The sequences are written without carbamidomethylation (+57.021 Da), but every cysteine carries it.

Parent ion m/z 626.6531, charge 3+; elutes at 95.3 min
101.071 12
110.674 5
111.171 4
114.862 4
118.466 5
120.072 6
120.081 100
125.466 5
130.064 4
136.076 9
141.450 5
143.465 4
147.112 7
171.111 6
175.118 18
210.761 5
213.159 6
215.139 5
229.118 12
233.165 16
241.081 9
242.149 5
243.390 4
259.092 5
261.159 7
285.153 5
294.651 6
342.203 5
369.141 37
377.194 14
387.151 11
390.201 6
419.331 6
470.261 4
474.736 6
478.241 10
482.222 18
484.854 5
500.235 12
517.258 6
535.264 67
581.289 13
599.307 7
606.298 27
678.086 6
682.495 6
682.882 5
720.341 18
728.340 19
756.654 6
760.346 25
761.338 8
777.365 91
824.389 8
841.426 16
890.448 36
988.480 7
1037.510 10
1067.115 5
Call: EEQLVELFLGNAGTAMR
Probability: 99%
Molecular formula: C81H132N22O27S
Calculated mass: 1876.9353 Da
Precursor error: +1.2 ppm
Matched intensity: 84%
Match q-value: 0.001
Taxon: Marchantia polymorpha
Measured neutral mass: 1876.937 Da
Peak annotations:
120.081	imm(F)
777.365	y8
535.264	y5
369.141	b3-18
890.448	y9
606.298	y6
760.346	y8-17
728.340	b6
720.341	y7
482.222	b4-18
175.118	y1
233.165	int(LF-28)
841.426	b7
377.194	y3
581.289	b5-18
500.235	b4
101.071	imm(Q)
229.118	int(VE)
387.151	b3
1037.510	y10
478.241	y4
241.081	b2-18
824.389	b7-17
599.307	b5
988.480	b8
261.159	int(LF)
171.111	int(LG)
213.159	int(LV)
294.651	y6-18^2
517.258	y5-18
390.201	int(ELF)
342.203	int(LVE)
242.149	int(QL)
285.153	int(LGN)
259.092	b2
470.261	int(EQLV)

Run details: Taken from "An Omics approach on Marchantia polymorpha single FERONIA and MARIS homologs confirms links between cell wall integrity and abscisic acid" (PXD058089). Species sampled: Marchantia polymorpha. Experimental condition: run type: fraction series; material: thallus with rhizoids; pooled conditions: Tak-1, Tak-2, Mpfer-1, Mpmri-1; extract: strong cation exchange fractionation; fraction: SCX fraction 8. Digestion: trypsin. MS instrument: Q Exactive Plus | fragmentation: HCD.